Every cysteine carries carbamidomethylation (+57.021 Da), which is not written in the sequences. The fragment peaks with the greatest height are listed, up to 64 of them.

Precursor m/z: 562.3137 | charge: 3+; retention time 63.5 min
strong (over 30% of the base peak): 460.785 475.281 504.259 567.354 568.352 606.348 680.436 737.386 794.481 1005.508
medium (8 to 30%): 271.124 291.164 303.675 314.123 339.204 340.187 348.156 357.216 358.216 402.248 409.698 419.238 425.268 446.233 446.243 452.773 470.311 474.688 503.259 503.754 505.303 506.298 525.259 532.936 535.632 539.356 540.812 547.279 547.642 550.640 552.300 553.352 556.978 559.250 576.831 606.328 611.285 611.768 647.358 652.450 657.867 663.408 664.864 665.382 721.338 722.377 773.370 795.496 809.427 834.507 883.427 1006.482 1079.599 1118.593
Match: KLDPLINT[Dehydrated]AMTTLGSK
How sure: 90%
Not ruled out: none close
Modifications: dehydration on T8 | Molecular formula: C74H129N19O23S | Calculated mass: 1683.9229 Da | Share of listed intensity explained: 39% | Cleavages seen: 9 of 15 | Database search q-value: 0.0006 | Precursor neutral mass: 1683.919 Da
Ions assigned: y3 291.164, y6^2 303.675, b3-H2O 339.204, b3-NH3 340.187, b3 357.216, y9^2 446.233, y10^2 503.259, y5 505.303, a5 539.356, b5 567.354, y6 606.348, b6-NH3 663.408, y13^2 664.864, b6 680.436, y14^2 722.377, y7 737.386, b7 794.481, y10 1005.508, b10 1079.599, y11 1118.593

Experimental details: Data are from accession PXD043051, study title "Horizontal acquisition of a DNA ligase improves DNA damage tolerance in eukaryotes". Taxonomy: Adineta vaga. Sample details: material: whole animal soluble protein extract. Proteolysis was carried out with trypsin. Instrument = timsTOF Pro.